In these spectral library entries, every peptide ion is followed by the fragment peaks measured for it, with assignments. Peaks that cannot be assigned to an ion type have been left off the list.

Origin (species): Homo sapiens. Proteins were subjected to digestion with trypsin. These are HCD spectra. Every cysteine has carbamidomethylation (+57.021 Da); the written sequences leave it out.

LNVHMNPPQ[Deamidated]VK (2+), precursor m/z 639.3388
- m/z 110.0720 (9) (H immonium)
- m/z 129.1030 (13) (y1-18)
- m/z 130.0863 (7) (y1-17)
- m/z 147.1134 (47) (y1)
- m/z 228.1344 (56) (b2)
- m/z 246.1821 (59) (y2)
- m/z 436.2660 (14) (a4)
- m/z 464.2641 (33) (b4)
- m/z 476.2457 (61) (y8^2+)
- m/z 508.2347 (11) (b9-17^2+)
- m/z 525.7776 (52) (y9^2+)
- m/z 569.3340 (100) (y5)
- m/z 582.8016 (17) (y10^2+)
- m/z 595.3035 (30) (b5)
- m/z 630.8264 (56) (precursor-17^2+)
- m/z 683.3784 (63) (y6)
- m/z 709.3470 (98) (b6)
- m/z 814.4167 (54) (y7)
- m/z 951.4854 (54) (y8)
- m/z 1032.4921 (66) (b9)
- m/z 1033.5103 (17) (y9-17)
- m/z 1050.5525 (16) (y9)
- m/z 1131.5665 (16) (b10)
Certainty: secure

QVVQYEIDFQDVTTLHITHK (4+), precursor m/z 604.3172
- m/z 110.0719 (21) (H immonium)
- m/z 120.0813 (100) (F immonium)
- m/z 129.1027 (48) (y1-18)
- m/z 130.0868 (11) (y1-17)
- m/z 136.0760 (56) (Y immonium)
- m/z 147.1133 (14) (y1)
- m/z 171.1496 (11) (internal VV-28)
- m/z 183.1134 (12) (internal VT-18)
- m/z 187.1082 (17) (internal DV-28)
- m/z 187.1447 (14) (internal TL-28)
- m/z 197.1288 (11) (internal TL-18)
- m/z 199.1446 (6) (internal VV)
- m/z 200.1400 (17) (a2)
- m/z 201.1237 (9) (internal VT)
- m/z 210.1243 (8) (b2-18)
- m/z 215.1031 (7) (internal DV)
- m/z 215.1390 (11) (internal TL)
- m/z 228.1350 (43) (b2)
- m/z 229.1185 (19) (internal ID)
- m/z 235.1079 (40) (internal DF-28)
- m/z 239.1146 (12) (internal TH)
- m/z 244.0931 (20) (internal QD)
- m/z 263.1035 (13) (internal DF)
- m/z 265.1182 (10) (internal YE-28)
- m/z 266.1605 (8) (y2-18)
- m/z 276.1347 (14) (internal FQ)
- m/z 284.1721 (16) (y2)
- m/z 292.1298 (9) (internal QY)
- m/z 293.1137 (15) (internal YE)
- m/z 309.1913 (8) (b3-18)
- m/z 310.1745 (16) (b3-17)
- m/z 327.2025 (23) (b3)
- m/z 352.1982 (10) (internal TLH)
- m/z 385.2208 (27) (y3)
- m/z 391.1599 (18) (internal DFQ)
- m/z 403.1638 (9) (internal QYE-18)
- m/z 421.1715 (15) (internal QYE)
- m/z 425.2534 (7) (y7^2+)
- m/z 437.2520 (19) (b4-18)
- m/z 438.2377 (15) (b4-17)
- m/z 453.2464 (6) (internal TTLH)
- m/z 455.2623 (32) (b4)
- m/z 475.7769 (18) (y8^2+)
- m/z 498.3063 (16) (y4)
- m/z 506.1893 (14) (internal DFQD)
- m/z 520.2405 (8) (internal VQYE)
- m/z 525.3118 (14) (y9^2+)
- m/z 574.3120 (7) (y10-17^2+)
- m/z 582.8243 (26) (y10^2+)
- m/z 600.3138 (10) (b5-18)
- m/z 601.2972 (16) (b5-17)
- m/z 617.3511 (6) (y5-18)
- m/z 618.3259 (25) (b5)
- m/z 635.3646 (35) (y5)
- m/z 637.8477 (11) (y11-18^2+)
- m/z 638.3406 (29) (y11-17^2+)
- m/z 646.8525 (17) (y11^2+)
- m/z 720.3886 (19) (y12^2+)
- m/z 729.3563 (16) (b6-18)
- m/z 730.3453 (13) (b6-17)
- m/z 747.3680 (32) (b6)
- m/z 748.4557 (11) (y6)
- m/z 777.9006 (26) (y13^2+)
- m/z 834.4471 (6) (y14^2+)
- m/z 834.9447 (7) (y14^2+ isotope)
- m/z 849.4993 (22) (y7)
- m/z 932.5319 (7) (y8-18)
- m/z 950.5438 (43) (y8)
- m/z 975.4832 (10) (b8)
- m/z 1049.6073 (13) (y9)
- m/z 1164.6406 (22) (y10)
Certainty: secure

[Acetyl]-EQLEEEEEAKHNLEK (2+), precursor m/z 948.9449
- m/z 129.1022 (19) (y1-18)
- m/z 130.0864 (7) (y1-17)
- m/z 144.0652 (17) (a1)
- m/z 147.1125 (8) (y1)
- m/z 215.1392 (12) (internal LE-28)
- m/z 241.0818 (19) (internal EE-18)
- m/z 243.1336 (12) (internal LE)
- m/z 258.1447 (17) (y2-18)
- m/z 259.0928 (16) (internal EE)
- m/z 272.1246 (22) (a2)
- m/z 276.1554 (17) (y2)
- m/z 282.1082 (89) (b2-18)
- m/z 300.1185 (100) (b2)
- m/z 370.1247 (17) (internal EEE-18)
- m/z 388.1350 (15) (internal EEE)
- m/z 395.1931 (19) (b3-18)
- m/z 413.2036 (28) (b3)
- m/z 494.2386 (12) (internal HNLE)
- m/z 503.2823 (27) (y4)
- m/z 524.2359 (12) (b4-18)
- m/z 542.2484 (8) (b4)
- m/z 640.3389 (54) (y5)
- m/z 742.8463 (12) (y12^2+)
- m/z 751.4141 (11) (y6-17)
- m/z 768.4335 (31) (y6)
- m/z 839.4758 (29) (y7)
- m/z 939.9445 (13) (precursor-18^2+)
- m/z 940.4528 (20) (precursor-18^2+ isotope)
- m/z 968.5237 (17) (y8)
- m/z 1097.5676 (23) (y9)
- m/z 1226.6089 (31) (y10)
- m/z 1337.6561 (15) (y11-18)
- m/z 1338.6245 (10) (y11-17)
- m/z 1355.6309 (33) (y11)
- m/z 1376.6201 (14) (b11-18)
- m/z 1466.7019 (14) (y12-18)
- m/z 1484.6851 (47) (y12)
- m/z 1597.7922 (16) (y13)
- m/z 1598.7965 (20) (y13 isotope)
Certainty: secure

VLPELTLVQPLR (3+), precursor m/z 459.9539
- m/z 101.0717 (16) (Q immonium)
- m/z 102.0554 (2) (E immonium)
- m/z 112.0869 (2) (R-17 immonium)
- m/z 158.0922 (6) (y1-17)
- m/z 175.1194 (46) (y1)
- m/z 183.1494 (7) (internal LP-28)
- m/z 185.1651 (64) (a2)
- m/z 187.1443 (3) (internal LT-28)
- m/z 193.1320 (9) (y3^2+)
- m/z 197.1290 (5) (internal LT-18)
- m/z 199.1078 (34) (internal PE-28)
- m/z 211.1440 (7) (internal LP)
- m/z 213.1597 (19) (b2)
- m/z 215.1403 (8) (internal LT)
- m/z 227.1028 (82) (internal PE)
- m/z 228.1335 (6) (internal VQ)
- m/z 271.1764 (7) (y2-17)
- m/z 288.2033 (8) (y2)
- m/z 296.1975 (4) (internal TLV-18)
- m/z 310.2124 (2) (b3)
- m/z 314.2082 (5) (internal TLV)
- m/z 339.2035 (4) (internal QPL)
- m/z 340.1868 (42) (internal LPE)
- m/z 367.2454 (4) (y3-18)
- m/z 368.2295 (18) (y3-17)
- m/z 385.2561 (100) (y3)
- m/z 427.2892 (2) (internal LTLV)
- m/z 439.2572 (6) (b4)
- m/z 441.2345 (15) (internal PELT)
- m/z 495.3041 (15) (y4-18)
- m/z 496.2911 (25) (y4-17)
- m/z 513.3153 (43) (y4)
- m/z 554.3190 (15) (internal PELTL)
- m/z 612.3828 (32) (y5)
- m/z 625.3915 (3) (a6)
- m/z 635.3823 (8) (b6-18)
- m/z 653.3862 (7) (b6)
- m/z 725.4669 (15) (y6)
- m/z 826.5129 (21) (y7)
- m/z 921.5891 (2) (y8-18)
- m/z 939.5955 (24) (y8)
- m/z 1068.6399 (11) (y9)
Certainty: secure

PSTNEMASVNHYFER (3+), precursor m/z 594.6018
- m/z 102.0553 (9) (E immonium)
- m/z 104.0534 (9) (M immonium)
- m/z 110.0715 (100) (H immonium)
- m/z 120.0809 (72) (F immonium)
- m/z 136.0754 (23) (Y immonium)
- m/z 157.0971 (72) (a2)
- m/z 167.0816 (31) (b2-18)
- m/z 175.1187 (46) (y1)
- m/z 185.0919 (56) (b2)
- m/z 268.1282 (26) (b3-18)
- m/z 304.1627 (21) (y2)
- m/z 345.1393 (22) (internal TNE)
- m/z 376.1803 (26) (y5^2+)
- m/z 432.1695 (10) (internal STNE)
- m/z 433.2032 (23) (y6^2+)
- m/z 451.2292 (39) (y3)
- m/z 526.2505 (20) (y8^2+)
- m/z 529.2235 (23) (b5)
- m/z 561.7685 (22) (y9^2+)
- m/z 614.2919 (75) (y4)
- m/z 627.2902 (29) (y10^2+)
- m/z 682.8011 (17) (y11-18^2+)
- m/z 691.8093 (7) (y11^2+)
- m/z 748.8281 (8) (y12^2+)
- m/z 749.3307 (10) (y12^2+ isotope)
- m/z 751.3527 (54) (y5)
- m/z 799.3557 (16) (y13^2+)
- m/z 834.3585 (15) (y14-17^2+)
- m/z 842.8666 (23) (y14^2+)
- m/z 848.3687 (19) (y6-17)
- m/z 865.3929 (71) (y6)
- m/z 964.4615 (24) (y7)
- m/z 1034.4652 (9) (y8-17)
- m/z 1051.4940 (79) (y8)
- m/z 1105.5028 (9) (y9-17)
- m/z 1122.5310 (56) (y9)
- m/z 1253.5685 (35) (y10)
Certainty: secure